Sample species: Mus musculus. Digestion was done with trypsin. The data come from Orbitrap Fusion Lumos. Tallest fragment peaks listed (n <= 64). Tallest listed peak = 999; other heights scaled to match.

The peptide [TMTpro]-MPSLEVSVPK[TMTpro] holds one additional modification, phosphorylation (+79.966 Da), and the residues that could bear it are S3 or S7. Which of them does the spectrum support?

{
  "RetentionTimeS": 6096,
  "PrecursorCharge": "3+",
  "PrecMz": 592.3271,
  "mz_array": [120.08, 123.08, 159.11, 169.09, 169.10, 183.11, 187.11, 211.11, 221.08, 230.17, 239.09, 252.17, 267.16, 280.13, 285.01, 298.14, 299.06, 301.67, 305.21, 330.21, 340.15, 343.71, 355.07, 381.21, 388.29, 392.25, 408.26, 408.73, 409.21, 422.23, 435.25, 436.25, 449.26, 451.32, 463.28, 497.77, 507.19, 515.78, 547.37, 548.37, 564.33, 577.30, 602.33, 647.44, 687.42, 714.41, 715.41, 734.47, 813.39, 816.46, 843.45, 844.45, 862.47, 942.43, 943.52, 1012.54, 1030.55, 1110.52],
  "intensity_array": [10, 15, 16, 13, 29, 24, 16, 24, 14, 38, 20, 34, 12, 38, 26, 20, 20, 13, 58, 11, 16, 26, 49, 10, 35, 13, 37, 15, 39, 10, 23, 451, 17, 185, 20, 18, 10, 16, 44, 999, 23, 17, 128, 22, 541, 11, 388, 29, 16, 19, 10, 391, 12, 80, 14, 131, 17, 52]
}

Site assignment: S3 ([TMTpro]-MPS[Phospho]LEVSVPK[TMTpro]). Placement on S3 fits y4 at 734.47, b4 at 813.39 and b5 at 942.43; placement on S7 does not.

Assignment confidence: high, 99%
Peak annotations:
159.11: internal VS-CO
169.10: internal VS-H2O
187.11: internal VS
305.21: whole tag
408.26: a1
436.25: b1
451.32: y1
507.19: internal PS[Phospho]LE
548.37: y2
602.33: b3-H3PO4
647.44: y3
715.41: b4-H3PO4
734.47: y4
813.39: b4
844.45: b5-H3PO4
942.43: b5
943.52: b6-H3PO4
1030.55: b7-H3PO4
1110.52: b7-H2O